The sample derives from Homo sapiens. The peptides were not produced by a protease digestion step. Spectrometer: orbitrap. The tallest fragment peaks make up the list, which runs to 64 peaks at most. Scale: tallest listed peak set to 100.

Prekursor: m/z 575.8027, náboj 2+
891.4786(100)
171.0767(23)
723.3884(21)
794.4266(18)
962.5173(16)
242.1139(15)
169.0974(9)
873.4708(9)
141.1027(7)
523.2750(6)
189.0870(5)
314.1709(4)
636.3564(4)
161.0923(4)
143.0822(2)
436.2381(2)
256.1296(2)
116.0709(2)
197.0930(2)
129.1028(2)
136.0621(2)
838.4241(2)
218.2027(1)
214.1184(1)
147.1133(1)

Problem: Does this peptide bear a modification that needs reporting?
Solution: The answer is no.

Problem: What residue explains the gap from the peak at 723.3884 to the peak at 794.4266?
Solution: Difference 71.0382, in line with alanine (A) (residue mass 71.0371).

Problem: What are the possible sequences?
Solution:
1. STAPASLSSTTK, 0.99

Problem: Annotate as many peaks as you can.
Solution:
891.48,y9
171.08,b2-H2O
723.39,y7
794.43,y8
962.52,y10
242.11,b3-H2O
169.10,internal AP
873.47,y9-H2O
141.10,internal AP-CO
523.28,y5
189.09,b2
636.36,y6
161.09,a2
436.24,y4
256.13,internal PAS
129.10,y1-H2O
147.11,y1

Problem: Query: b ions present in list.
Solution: b2.

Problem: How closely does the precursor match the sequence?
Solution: Theoretical m/z = 575.8011, thus error = +2.7 ppm.